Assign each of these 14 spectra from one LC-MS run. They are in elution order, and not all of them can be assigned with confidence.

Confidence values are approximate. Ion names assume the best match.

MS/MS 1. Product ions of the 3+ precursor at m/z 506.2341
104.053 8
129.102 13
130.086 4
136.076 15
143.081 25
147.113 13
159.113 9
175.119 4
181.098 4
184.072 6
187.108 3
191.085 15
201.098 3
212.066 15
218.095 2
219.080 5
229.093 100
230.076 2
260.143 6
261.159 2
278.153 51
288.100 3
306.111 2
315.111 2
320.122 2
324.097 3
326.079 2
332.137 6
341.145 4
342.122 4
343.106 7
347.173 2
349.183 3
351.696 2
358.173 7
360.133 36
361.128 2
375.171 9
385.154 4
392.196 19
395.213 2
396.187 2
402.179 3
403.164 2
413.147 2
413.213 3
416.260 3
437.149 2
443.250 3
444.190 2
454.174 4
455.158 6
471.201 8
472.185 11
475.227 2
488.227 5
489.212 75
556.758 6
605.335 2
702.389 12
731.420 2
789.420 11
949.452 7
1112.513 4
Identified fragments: y1 (175.119), y3 (349.183), y5 (605.335), y6 (702.389), y6(2+) (351.696), y7 (789.420), y7(2+) (395.213), y8 (949.452), y8(2+) (475.227), y9 (1112.513), y9(2+) (556.758), b2 (219.080), b3 (306.111), b3-H2O (288.100), a2 (191.085), immonium M (104.053), immonium Y (136.076)
Interpretation: SMSVYC(cam)SPAK(cam)SSR
Probability: 0.75

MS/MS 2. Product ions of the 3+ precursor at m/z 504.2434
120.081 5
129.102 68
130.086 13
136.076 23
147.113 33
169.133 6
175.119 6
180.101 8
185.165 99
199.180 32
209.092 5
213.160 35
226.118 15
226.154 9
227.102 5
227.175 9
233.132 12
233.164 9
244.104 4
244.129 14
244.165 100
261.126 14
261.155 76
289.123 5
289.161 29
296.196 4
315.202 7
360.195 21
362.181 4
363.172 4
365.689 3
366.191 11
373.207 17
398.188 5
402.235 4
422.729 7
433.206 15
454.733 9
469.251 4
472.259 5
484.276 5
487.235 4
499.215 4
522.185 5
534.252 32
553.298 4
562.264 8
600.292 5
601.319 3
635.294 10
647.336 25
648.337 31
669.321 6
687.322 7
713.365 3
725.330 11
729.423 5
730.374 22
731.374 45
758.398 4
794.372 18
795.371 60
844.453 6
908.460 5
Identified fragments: y1 (147.113), y3 (315.202), y4 (402.235), y5 (562.264), y6 (725.330), y6(2+) (363.172), b4 (469.251), b5 (600.292), b6 (687.322), y1-H2O (129.102), y1-NH3 (130.086), immonium Y (136.076)
Interpretation: D(-h2o)RKSMSVYC(cam)SPAK
Probability: 0.25
Next best: DRKS(-h2o)MSVYC(cam)SPAK, probability 0.10

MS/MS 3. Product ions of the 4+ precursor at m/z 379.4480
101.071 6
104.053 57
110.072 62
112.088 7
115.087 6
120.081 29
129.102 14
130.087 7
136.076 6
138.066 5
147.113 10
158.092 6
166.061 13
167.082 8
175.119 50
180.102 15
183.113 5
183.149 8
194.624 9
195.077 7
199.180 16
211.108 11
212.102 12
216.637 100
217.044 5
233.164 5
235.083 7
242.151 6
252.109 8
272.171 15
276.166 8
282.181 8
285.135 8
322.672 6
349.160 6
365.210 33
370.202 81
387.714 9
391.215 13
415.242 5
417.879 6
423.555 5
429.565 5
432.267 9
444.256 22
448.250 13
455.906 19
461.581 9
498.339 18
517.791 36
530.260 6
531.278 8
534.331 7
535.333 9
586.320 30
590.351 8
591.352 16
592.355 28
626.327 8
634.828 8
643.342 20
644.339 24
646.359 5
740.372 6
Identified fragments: y1 (175.119), y3 (432.267), y3(2+) (216.637), y5 (646.359), y6(2+) (387.714), y7(2+) (444.256), y8(2+) (517.791), y9(2+) (586.320), y9(3+) (391.215), y10(2+) (643.342), y11(3+) (461.581), y1-NH3 (158.092), y3-NH3 (415.242), y10-NH3(2+) (634.828), internal-PN (212.102), internal-LQ (242.151), internal-NH (252.109), internal-HF (285.135), internal-PNH (349.160), immonium Q (101.071), immonium M (104.053), immonium H (110.072), immonium R-NH3 (112.088), immonium F (120.081)
Interpretation: MPNHFLQVDTRR isolated at M+1
Probability: 0.99

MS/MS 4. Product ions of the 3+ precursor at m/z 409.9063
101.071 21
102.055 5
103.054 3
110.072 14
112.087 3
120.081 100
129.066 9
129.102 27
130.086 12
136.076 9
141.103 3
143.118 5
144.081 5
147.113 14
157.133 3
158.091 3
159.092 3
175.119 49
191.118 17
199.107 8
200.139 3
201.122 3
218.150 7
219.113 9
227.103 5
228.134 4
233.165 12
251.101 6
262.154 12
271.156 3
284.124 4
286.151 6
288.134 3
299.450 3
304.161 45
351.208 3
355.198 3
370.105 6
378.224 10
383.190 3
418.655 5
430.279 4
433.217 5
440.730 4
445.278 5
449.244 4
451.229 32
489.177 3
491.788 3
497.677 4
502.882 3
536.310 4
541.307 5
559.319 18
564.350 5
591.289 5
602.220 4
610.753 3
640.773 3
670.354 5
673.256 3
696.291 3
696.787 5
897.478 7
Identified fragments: y1 (147.113), y2 (218.150), y4 (445.278), y9(2+) (536.310), b4 (541.307), b4(2+) (271.156), b5 (670.354), b7 (897.478), b7(2+) (449.244), y1-NH3 (130.086), y2-H2O (200.139), y2-NH3 (201.122), b4-H2O(2+) (262.154), b7-NH3(2+) (440.730), a1 (129.102), immonium E (102.055), immonium R-NH3 (112.087)
Interpretation: K(fo)LRDEINLAK
Probability: 0.70
Next best: (fo)-KLRDEINLAK, probability 0.20

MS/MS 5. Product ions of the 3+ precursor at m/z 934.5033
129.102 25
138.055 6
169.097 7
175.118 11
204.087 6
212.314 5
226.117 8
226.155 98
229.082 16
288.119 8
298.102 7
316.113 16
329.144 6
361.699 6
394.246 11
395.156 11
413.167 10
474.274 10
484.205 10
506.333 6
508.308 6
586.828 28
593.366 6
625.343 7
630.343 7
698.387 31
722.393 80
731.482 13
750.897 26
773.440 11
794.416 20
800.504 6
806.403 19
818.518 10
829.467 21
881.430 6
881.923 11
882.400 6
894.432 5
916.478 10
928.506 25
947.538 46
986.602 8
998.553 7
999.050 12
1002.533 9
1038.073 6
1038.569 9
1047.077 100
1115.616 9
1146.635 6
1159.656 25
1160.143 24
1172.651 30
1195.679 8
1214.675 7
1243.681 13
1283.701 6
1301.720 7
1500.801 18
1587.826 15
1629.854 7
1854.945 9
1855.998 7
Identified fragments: y1 (175.118), y6 (625.343), y7 (722.393), y7(2+) (361.699), y9 (947.538), y9(2+) (474.274), y11 (1172.651), y11(2+) (586.828), y12(2+) (630.343), y15 (1500.801), y15(2+) (750.897), y16 (1587.826), y16(2+) (794.416), y20(2+) (998.553), y21(2+) (1047.077), y23(2+) (1159.656), y25(2+) (1243.681), y25(3+) (829.467), b2 (229.082), b3 (316.113), b4 (413.167), b5 (484.205), b8 (806.403), b10 (1002.533), b11 (1115.616), b12 (1214.675), b13 (1301.720), b17 (1629.854), b19 (1854.945), y21-H2O(2+) (1038.073), y21-NH3(2+) (1038.569), b3-H2O (298.102), b4-H2O (395.156), b13-H2O (1283.701), a3 (288.119), precursor-H2O(3+) (928.506), internal-PA (169.097), internal-PQ (226.117), internal-PK (226.155), internal-SPSG (329.144), internal-PAPK (394.246), internal-PPVLV (506.333), internal-PPVLVS (593.366), y20(2+)+i (999.050)
Interpretation: (fo)-EASPAPKPPVLVSPSGSPQPKPGPPQAR
Probability: 0.80

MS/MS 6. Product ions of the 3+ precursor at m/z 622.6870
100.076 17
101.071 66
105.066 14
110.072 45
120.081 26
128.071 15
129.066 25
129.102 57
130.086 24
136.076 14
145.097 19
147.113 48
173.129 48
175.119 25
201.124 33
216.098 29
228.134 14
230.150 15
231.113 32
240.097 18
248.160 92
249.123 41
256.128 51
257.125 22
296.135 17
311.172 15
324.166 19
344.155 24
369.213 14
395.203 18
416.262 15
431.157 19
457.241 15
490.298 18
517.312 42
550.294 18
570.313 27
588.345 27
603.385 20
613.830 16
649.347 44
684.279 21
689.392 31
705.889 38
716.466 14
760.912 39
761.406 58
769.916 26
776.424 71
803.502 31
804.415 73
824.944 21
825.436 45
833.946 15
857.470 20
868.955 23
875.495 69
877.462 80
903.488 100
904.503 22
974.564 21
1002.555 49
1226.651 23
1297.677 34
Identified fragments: y1 (147.113), y4 (490.298), y5 (603.385), y6 (716.466), y7 (803.502), b1 (128.071), b2 (256.128), b3 (369.213), y1-H2O (129.102), y1-NH3 (130.086), a1 (100.076), a2 (228.134), immonium Q (101.071), immonium H (110.072)
Interpretation: (fo)-VQLLHTQNTSLINTKK
Probability: 0.40

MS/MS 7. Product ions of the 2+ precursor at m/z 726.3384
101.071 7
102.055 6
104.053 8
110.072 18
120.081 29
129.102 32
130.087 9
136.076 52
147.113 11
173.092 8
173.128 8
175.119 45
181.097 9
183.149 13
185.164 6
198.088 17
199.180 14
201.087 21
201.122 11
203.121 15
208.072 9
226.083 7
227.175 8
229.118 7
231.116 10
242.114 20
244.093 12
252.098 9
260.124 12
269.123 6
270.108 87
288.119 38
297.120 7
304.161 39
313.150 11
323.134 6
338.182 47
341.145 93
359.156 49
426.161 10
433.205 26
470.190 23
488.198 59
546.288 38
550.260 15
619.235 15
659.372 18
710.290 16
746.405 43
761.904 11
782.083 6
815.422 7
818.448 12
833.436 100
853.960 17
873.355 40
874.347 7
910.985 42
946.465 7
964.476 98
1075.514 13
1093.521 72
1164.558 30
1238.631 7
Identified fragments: y1 (175.119), y2 (304.161), y3 (433.205), y4 (546.288), y5 (659.372), y6 (746.405), y7 (833.436), y8 (964.476), y9 (1093.521), y10 (1164.558), b3 (288.119), b4 (359.156), b5 (488.198), b6 (619.235), y7-H2O (815.422), y8-H2O (946.465), y9-H2O (1075.514), b3-H2O (270.108), b4-H2O (341.145), b5-H2O (470.190), a1 (102.055), a3 (260.124), internal-TA (173.092), internal-SI-CO (173.128), internal-IL-CO (199.180), internal-AE (201.087), internal-SI (201.122), internal-IL (227.175), immonium M (104.053)
Interpretation: (fo)-TGTAEMSSILEER
Probability: 0.90

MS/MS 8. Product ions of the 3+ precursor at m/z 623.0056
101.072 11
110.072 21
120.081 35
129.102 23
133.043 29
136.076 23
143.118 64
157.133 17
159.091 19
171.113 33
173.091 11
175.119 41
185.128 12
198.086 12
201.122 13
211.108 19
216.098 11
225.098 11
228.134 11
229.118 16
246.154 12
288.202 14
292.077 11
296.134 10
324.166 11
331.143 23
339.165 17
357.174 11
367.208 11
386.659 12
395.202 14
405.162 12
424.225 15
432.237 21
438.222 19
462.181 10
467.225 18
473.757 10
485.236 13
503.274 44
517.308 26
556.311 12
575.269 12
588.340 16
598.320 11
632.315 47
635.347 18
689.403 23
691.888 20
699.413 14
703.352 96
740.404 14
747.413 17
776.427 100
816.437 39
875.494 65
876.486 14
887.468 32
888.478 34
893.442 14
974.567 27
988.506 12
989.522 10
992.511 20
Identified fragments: y1 (175.119), y2 (288.202), y4 (517.308), y5 (588.340), y6 (689.403), y7 (776.427), y8 (875.494), y9 (974.567), y10(2+) (556.311), y12(2+) (635.347), y13(2+) (691.888), b2 (229.118), b3 (357.174), b4 (485.236), b5 (598.320), b8 (893.442), b9 (992.511), y14-NH3(2+) (747.413), b2-H2O (211.108), b3-H2O (339.165), b4-H2O (467.225), b8-H2O(2+) (438.222), a2 (201.122), internal-ASH (296.134), internal-SHV (324.166), internal-ASHV (395.202), immonium Q (101.072), immonium H (110.072)
Interpretation: (fo)-LSQQIASHVVSTATQLR
Probability: 0.80
Next best: LS(fo)QQIASHVVSTATQLR, probability 0.05

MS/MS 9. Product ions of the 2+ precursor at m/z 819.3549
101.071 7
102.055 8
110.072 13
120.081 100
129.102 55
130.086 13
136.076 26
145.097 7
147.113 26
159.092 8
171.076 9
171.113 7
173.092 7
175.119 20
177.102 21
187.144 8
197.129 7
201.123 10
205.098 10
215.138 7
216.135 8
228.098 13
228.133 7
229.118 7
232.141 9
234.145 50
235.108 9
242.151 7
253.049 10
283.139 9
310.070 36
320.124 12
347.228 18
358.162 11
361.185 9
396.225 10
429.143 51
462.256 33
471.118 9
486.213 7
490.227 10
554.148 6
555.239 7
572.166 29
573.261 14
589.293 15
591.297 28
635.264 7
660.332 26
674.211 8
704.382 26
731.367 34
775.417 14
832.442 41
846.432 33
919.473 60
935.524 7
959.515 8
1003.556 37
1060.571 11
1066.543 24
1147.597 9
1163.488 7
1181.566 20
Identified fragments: y1 (147.113), y2 (234.145), y3 (347.228), y4 (462.256), y5 (591.297), y6 (704.382), y7 (775.417), y8 (832.442), y9 (919.473), y10 (1066.543), y11 (1181.566), b2 (253.049), b3 (310.070), b5 (572.166), y1-H2O (129.102), y1-NH3 (130.086), y2-H2O (216.135), internal-GF-CO (177.102), internal-IS (201.123), internal-GF (205.098), internal-DI (229.118), internal-FS (235.108), internal-GAL (242.151), internal-GFD (320.124), internal-LED (358.162), internal-C(triox)GFD (471.118), immonium E (102.055), immonium F (120.081)
Interpretation: TC(triox)GFDFSGALEDISK
Probability: 0.90

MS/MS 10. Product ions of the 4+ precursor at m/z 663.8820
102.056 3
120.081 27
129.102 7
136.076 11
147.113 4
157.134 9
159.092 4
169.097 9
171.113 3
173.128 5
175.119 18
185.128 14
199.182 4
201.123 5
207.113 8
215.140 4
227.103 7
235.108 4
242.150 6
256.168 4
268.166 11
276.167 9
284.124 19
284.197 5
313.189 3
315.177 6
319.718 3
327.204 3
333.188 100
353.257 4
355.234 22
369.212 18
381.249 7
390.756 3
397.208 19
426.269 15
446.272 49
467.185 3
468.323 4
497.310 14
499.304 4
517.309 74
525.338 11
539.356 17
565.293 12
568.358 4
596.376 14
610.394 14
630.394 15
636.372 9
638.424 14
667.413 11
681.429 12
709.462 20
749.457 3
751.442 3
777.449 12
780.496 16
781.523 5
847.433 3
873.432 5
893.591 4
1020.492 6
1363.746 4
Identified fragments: y1 (175.119), y2 (276.167), y3 (333.188), y4 (446.272), y5 (517.309), y6 (630.394), b2 (185.128), b3 (284.197), b4 (355.234), b5 (468.323), b6 (539.356), b7 (638.424), b8 (709.462), b9 (780.496), b10 (893.591), y3-H2O (315.177), y5-H2O (499.304), a2 (157.134), internal-PA (169.097), internal-AV (171.113), internal-IT (215.140), internal-PE (227.103), internal-AVA (242.150), internal-ALA (256.168), internal-GLP (268.166), internal-PEG (284.124), internal-AVAA (313.189), internal-LPAV (381.249), internal-IPEG (397.208), immonium E (102.056)
Interpretation: IAVALAVAAIPEGLPAVITTC(triox)LALGTR
Probability: 0.80

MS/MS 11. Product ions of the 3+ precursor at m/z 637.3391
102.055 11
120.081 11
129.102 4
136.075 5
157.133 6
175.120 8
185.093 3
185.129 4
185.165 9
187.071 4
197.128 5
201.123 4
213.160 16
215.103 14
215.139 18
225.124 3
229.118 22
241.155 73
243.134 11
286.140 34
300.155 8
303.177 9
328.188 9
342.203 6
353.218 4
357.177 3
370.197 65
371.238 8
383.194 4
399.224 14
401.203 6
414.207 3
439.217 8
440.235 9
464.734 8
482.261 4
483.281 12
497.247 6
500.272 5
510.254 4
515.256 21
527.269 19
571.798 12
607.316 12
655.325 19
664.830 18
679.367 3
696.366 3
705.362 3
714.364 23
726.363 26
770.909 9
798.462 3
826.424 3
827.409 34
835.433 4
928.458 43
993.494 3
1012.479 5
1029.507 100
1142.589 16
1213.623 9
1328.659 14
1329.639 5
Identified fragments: y1 (175.120), y2 (303.177), y3 (440.235), y4 (527.269), y5 (655.325), y6 (726.363), y7 (827.409), y7(2+) (414.207), y8 (928.458), y8(2+) (464.734), y9 (1029.507), y9(2+) (515.256), y10 (1142.589), y10(2+) (571.798), y11 (1213.623), y11(2+) (607.316), y12 (1328.659), y12(2+) (664.830), y13(2+) (714.364), y14(2+) (770.909), y15(2+) (835.433), b2 (241.155), b3 (370.197), b4 (483.281), y9-NH3 (1012.479), y13-H2O(2+) (705.362), y15-H2O(2+) (826.424), b6-H2O (679.367), a2 (213.160), a3 (342.203), internal-AI-CO (157.133), internal-AI (185.129), internal-DA (187.071), internal-IT-H2O (197.128), internal-VE-CO (201.123), internal-VD (215.103), internal-IT (215.139), internal-EI-H2O (225.124), internal-VE (229.118), internal-EI (243.134), internal-VDA (286.140), internal-DAI (300.155), internal-IVD (328.188), internal-IVDA (399.224), internal-DAIT (401.203), immonium E (102.055)
Interpretation: (fo)-IVEIVDAITTTAQSHQR
Probability: 0.85

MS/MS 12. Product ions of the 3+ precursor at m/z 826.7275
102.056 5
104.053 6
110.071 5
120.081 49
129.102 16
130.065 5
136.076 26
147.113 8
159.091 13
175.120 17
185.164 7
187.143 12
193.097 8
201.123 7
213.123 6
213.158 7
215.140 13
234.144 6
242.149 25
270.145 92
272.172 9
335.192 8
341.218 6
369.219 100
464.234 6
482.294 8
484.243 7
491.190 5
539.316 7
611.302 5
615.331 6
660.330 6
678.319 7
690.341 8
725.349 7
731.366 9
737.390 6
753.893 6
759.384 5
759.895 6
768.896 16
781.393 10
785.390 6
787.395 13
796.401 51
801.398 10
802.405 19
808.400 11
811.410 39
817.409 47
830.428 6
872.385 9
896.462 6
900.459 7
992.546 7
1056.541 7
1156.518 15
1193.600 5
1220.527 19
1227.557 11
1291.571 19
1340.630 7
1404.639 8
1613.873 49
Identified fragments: y1 (147.113), y2 (234.144), y3 (335.192), y4 (464.234), y5 (611.302), y6 (725.349), y7 (872.385), y10 (1220.527), y11 (1291.571), y12 (1404.639), b3 (270.145), b4 (369.219), b5 (482.294), b6 (539.316), y1-H2O (129.102), y10-CH4SO (1156.518), y11-CH4SO (1227.557), a3 (242.149), a4 (341.218), internal-LV-CO (185.164), internal-LV (213.158), immonium E (102.056), immonium M (104.053), immonium F (120.081), immonium Y (136.076), immonium W (159.091)
Interpretation: (fo)-GALVLGYEGWLAGYQM(ox)NFETSK
Probability: 0.85

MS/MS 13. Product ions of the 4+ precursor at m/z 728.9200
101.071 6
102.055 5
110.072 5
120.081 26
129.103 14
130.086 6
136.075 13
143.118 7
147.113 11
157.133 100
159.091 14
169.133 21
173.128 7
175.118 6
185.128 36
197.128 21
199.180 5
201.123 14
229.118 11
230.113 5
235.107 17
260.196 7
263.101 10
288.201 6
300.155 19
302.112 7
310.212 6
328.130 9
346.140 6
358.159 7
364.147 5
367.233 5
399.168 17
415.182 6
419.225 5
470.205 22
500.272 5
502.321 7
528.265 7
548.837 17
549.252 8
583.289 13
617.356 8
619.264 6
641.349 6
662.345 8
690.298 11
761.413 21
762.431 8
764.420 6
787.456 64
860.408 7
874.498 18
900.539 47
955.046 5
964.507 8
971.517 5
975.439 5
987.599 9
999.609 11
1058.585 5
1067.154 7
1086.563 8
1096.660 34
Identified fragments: none
Interpretation: no reliable match

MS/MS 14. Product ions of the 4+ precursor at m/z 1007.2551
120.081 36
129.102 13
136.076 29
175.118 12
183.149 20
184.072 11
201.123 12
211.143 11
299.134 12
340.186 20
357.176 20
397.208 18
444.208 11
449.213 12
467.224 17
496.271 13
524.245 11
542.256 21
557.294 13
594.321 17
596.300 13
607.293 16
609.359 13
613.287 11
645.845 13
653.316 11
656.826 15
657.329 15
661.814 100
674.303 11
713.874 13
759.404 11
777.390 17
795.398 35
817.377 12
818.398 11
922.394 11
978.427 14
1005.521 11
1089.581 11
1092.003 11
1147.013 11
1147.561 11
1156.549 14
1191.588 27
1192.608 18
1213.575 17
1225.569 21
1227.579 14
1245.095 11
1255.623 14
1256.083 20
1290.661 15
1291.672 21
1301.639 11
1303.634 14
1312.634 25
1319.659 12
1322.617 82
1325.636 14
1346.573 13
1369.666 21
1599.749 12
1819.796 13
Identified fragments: y4 (542.256), y10 (1225.569), y10(2+) (613.287), y11 (1322.617), y11(2+) (661.814), b4 (299.134), b6 (467.224), b7 (524.245), b10 (795.398), b13 (1156.549), b14 (1213.575), b15 (1312.634), y1-H2O (129.102), b3-H2O (184.072), b6-H2O (449.213), b10-H2O (777.390), internal-LP-CO (183.149), internal-LS (201.123), internal-LP (211.143), internal-LQD (357.176), internal-SLQD (444.208), internal-PPSEEL (653.316), immonium F (120.081), immonium Y (136.076)
Interpretation: GSGPPAGSALPIEGVILSLQDLIGYFEPPSEELQHEEK with a sodium ion in place of a proton (+21.982 Da) (unlocalised)
Probability: 0.40

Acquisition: Origin (species): Mus musculus. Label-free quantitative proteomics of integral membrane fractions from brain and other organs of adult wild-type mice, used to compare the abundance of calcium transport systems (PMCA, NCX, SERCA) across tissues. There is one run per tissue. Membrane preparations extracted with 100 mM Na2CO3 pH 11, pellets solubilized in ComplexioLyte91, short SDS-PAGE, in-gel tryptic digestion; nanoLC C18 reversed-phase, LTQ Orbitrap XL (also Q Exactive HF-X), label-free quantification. Sample details: genotype: wild type; material: skeletal muscle; extract: integral membrane fraction (carbonate-extracted); time: adult. For digestion, trypsin was used.